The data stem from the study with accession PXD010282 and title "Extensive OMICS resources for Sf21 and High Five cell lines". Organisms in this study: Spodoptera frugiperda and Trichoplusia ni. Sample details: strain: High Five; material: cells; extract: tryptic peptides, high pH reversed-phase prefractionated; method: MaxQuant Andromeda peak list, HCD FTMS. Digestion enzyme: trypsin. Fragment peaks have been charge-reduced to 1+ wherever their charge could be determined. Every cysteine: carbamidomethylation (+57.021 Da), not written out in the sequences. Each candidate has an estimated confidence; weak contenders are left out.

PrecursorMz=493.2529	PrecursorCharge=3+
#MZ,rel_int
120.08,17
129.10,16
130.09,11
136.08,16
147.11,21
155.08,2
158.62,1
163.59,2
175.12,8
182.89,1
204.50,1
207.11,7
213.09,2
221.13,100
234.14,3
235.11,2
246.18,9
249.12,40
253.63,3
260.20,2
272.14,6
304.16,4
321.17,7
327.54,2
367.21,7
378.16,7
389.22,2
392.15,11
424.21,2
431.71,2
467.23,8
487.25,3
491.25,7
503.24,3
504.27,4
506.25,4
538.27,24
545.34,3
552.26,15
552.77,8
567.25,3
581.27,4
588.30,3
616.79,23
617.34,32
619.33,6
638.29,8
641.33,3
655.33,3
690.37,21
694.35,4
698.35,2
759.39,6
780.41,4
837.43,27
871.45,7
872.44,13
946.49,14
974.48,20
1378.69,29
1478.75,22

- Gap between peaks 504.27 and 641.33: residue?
  The gap amounts to 137.06; the matching residue is histidine (H) at residue mass 137.06.

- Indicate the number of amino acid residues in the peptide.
  Peptide length = 12 residues.

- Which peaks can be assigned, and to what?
  120.08 is imm. F | 129.10 is y1-H2O | 130.09 is y1-NH3 | 136.08 is imm. Y | 147.11 is y1 | 246.18 is y2 | 321.17 is y5(2+) | 378.16 is VDY internal | 487.25 is parent-H2O(3+) | 504.27 is y4 | 538.27 is y9(2+) | 552.26 is b9(2+) | 616.79 is b10(2+) | 617.34 is b5 | 641.33 is y5 | 698.35 is y6 | 780.41 is b6 | 837.43 is b7 | 946.49 is a8 | 974.48 is b8 | 1378.69 is y11

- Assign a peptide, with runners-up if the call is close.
  1. VFRVDYGHEEVK | 0.99